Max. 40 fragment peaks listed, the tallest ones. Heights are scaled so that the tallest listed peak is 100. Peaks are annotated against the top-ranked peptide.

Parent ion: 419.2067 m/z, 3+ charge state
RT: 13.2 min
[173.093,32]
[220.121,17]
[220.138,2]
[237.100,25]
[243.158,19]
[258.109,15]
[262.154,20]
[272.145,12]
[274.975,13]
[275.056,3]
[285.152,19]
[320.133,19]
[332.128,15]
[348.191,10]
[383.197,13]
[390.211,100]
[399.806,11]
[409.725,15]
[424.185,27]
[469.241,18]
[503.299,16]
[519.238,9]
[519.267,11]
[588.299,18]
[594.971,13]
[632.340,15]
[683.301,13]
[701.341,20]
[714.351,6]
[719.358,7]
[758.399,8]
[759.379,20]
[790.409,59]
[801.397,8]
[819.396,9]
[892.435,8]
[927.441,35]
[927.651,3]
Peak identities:
262.15,y2
390.21,y3
503.30,y4
632.34,y5
790.41,y7
519.27,y9-H2O^2
519.24,b5-H2O
173.09,a2
Candidate peptides:
#1 AEQHASELQSR: 0.99
Calculated mass: 1254.5953 Da
Mass error: +2.4 ppm
Intensity explained: 38%
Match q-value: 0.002
Source protein: Laminin subunit alpha-1 (Lama1, P19137)
Position in protein: 1878-1888
Organism: Mus musculus
Residues the ladder does not order: A1-H4, A5-S6, S10-R11

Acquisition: Sample: Mus musculus. Proteolytic enzyme: trypsin. Note that the instrument was impact II.